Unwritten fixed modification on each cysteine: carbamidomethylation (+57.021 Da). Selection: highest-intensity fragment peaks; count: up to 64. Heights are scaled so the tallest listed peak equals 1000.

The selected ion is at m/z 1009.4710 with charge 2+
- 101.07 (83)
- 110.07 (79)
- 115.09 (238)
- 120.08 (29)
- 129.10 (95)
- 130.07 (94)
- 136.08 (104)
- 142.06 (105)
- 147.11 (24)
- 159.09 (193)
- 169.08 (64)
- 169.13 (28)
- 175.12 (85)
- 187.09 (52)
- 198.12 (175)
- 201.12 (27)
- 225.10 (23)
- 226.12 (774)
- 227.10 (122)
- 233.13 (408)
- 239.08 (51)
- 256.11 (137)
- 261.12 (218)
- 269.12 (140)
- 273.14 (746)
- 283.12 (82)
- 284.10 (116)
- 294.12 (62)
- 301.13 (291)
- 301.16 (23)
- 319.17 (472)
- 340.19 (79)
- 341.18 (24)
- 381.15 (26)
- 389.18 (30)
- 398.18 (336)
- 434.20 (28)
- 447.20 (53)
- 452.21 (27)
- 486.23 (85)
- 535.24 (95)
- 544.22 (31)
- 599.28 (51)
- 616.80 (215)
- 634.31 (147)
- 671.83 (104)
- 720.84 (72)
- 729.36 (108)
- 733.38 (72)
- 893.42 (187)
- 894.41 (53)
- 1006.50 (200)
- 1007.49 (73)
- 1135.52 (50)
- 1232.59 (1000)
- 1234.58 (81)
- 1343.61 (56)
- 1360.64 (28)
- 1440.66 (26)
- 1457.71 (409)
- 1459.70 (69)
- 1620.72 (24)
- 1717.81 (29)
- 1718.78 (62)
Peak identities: 175.12 y1, 319.17 y3, 434.20 y4, 535.24 y5, 634.31 y6, 733.38 y7, 893.42 y8, 447.20 y8++, 1006.50 y9, 1135.52 y10, 1232.59 y11, 616.80 y11++, 1360.64 y12, 1457.71 y13, 729.36 y13++, 1717.81 y15, 301.13 b2, 398.18 b3, 301.16 y3-H2O, 1343.61 y12-NH3, 671.83 y12-H2O++, 1440.66 y13-NH3, 720.84 y13-NH3++, 283.12 b2-H2O, 284.10 b2-NH3, 381.15 b3-NH3, 544.22 b4-NH3, 273.14 a2, 198.12 int(PQ-CO), 201.12 int(VT), 226.12 int(PQ), 227.10 int(PE), 233.13 int(PY-CO), 261.12 int(PY), 340.19 int(PEI), 389.18 int(YPQ), 452.21 int(PQPE), 486.23 int(PYPQ), 599.28 int(PEICV), 101.07 imm. Q, 136.08 imm. Y, 159.09 imm. W
What it could be:
  NWPYPQPEICVVTDGSR, probability 0.99
Molecular formula: C89H132N24O28S
Calculated mass: 2016.9364 Da
Precursor error: -4.4 ppm
Cleavages seen: 14 of 16
Species: Neurospora crassa
Order taken from the database: N1-W2, G15-S16

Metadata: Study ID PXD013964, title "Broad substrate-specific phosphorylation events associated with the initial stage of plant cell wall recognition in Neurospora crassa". The material is from Neurospora crassa. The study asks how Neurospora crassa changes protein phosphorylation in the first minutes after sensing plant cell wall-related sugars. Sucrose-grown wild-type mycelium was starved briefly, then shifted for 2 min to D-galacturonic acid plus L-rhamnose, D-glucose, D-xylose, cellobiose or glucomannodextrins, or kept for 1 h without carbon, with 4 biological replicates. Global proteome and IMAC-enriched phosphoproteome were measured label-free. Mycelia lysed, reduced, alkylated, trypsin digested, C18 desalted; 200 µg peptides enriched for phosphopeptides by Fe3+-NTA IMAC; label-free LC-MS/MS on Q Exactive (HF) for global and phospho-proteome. Sample conditions: strain: FGSC 2489; genotype: wild type; medium: Vogel's salts, pre-grown on 2% sucrose; treatment: D-galacturonic acid + L-rhamnose; dose: 1 mM each; time: 2 minute. Digested with trypsin.